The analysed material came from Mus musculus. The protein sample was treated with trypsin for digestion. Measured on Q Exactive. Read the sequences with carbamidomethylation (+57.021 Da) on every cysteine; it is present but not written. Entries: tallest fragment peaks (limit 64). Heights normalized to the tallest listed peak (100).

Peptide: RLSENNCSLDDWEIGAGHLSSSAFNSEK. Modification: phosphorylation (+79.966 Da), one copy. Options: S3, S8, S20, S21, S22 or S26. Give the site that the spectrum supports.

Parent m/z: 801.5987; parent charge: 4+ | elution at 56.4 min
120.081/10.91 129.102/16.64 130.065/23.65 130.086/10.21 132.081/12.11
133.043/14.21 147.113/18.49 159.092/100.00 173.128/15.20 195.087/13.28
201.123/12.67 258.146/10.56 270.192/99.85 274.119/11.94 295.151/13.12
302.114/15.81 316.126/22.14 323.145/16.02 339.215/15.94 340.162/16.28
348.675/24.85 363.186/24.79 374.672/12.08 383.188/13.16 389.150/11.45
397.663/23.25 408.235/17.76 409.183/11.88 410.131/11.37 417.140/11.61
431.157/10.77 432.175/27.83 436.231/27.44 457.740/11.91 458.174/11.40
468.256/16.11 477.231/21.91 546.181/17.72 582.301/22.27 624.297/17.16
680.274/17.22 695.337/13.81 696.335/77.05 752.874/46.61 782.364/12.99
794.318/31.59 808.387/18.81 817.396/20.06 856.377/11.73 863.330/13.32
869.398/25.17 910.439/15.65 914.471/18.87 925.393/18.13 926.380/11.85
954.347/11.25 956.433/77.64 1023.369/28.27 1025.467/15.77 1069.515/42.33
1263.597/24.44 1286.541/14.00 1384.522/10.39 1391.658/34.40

The modified residue is S3: RLS[Phospho]ENNCSLDDWEIGAGHLSSSAFNSEK. Ion evidence (b6^2 at 397.663, b5 at 680.274 and b6 at 794.318) fits S3, not S8. S3 accounts for y15^2 at 752.874, y9 at 956.433 and y10 at 1069.515, which S20 cannot do. Compatible with y15^2 at 752.874, y9 at 956.433 and y10 at 1069.515: S3. Not compatible: S21.

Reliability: 99%
Assignments: {"159.092": "imm(W)", "270.192": "b2", "956.433": "y9", "696.335": "y14^2", "752.874": "y15^2", "1069.515": "y10", "1391.658": "y14", "794.318": "b6", "1023.369": "b8-H2O", "869.398": "y8", "348.675": "b6-H3PO4^2", "363.186": "y3", "1263.597": "y12", "397.663": "b6^2", "582.301": "b5-H3PO4", "477.231": "y4", "817.396": "y16^2", "808.387": "y16-H2O^2", "147.113": "y1", "546.181": "internal-DDWE", "680.274": "b5", "624.297": "y5", "129.102": "y1-H2O", "468.256": "b4-H3PO4", "323.145": "internal-GAGH", "339.215": "b3-H3PO4", "302.114": "internal-DW", "1025.467": "y19^2", "910.439": "y17^2", "173.128": "internal-SL-CO", "133.043": "imm(C(cam))", "1286.541": "b11-H3PO4", "695.337": "y6", "195.087": "internal-GH", "782.364": "y7", "201.123": "internal-SL", "274.119": "internal-DW-CO", "926.380": "b15-H2O^2", "856.377": "b7-H3PO4", "417.140": "internal-DDW", "389.150": "b6-NH3^2", "410.131": "internal-LS[Phospho]E", "954.347": "b7", "120.081": "imm(F)", "431.157": "internal-DWE", "258.146": "y2-H2O", "1384.522": "b11", "130.086": "y1-NH3"}